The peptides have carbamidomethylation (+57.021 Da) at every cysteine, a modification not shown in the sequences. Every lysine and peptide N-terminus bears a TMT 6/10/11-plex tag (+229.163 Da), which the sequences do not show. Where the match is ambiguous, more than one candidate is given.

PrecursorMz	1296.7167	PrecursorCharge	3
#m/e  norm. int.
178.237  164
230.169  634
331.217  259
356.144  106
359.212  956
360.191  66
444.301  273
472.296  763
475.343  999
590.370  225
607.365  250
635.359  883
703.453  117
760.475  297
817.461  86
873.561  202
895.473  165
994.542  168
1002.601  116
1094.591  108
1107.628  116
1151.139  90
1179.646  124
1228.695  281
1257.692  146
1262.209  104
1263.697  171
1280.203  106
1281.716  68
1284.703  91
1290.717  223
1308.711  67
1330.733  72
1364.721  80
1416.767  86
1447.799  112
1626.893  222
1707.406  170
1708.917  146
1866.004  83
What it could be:
  EIYPYVIQELRPTLNELGISTPEELGLDKV isolated at M+1 - 45%
Peak identities: 230.169: cleaved tag; 331.217: a1; 356.144: internal-PEE; 359.212: b1; 360.191: internal-PYV; 444.301: a2; 472.296: b2; 475.343: y2; 590.370: y3; 607.365: a3; 635.359: b3; 703.453: y4; 760.475: y5; 817.461: b11^2; 873.561: y6; 895.473: b5; 994.542: b6; 1002.601: y7; 1094.591: b16^2; 1107.628: b7; 1151.139: b17^2; 1179.646: b18^2; 1228.695: y9; 1262.209: y21^2; 1290.717: precursor-NH3^3; 1364.721: b9; 1416.767: y11; 1626.893: y27^2

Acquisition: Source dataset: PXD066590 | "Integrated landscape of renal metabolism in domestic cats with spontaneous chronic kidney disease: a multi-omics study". This one is from Felis catus. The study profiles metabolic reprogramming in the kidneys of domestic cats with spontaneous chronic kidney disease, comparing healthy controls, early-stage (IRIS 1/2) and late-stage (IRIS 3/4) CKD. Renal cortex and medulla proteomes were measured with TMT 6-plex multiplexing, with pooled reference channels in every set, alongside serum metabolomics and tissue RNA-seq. Sample details: material: kidney cortex. Digested with trypsin. Instrument: Orbitrap Fusion Lumos.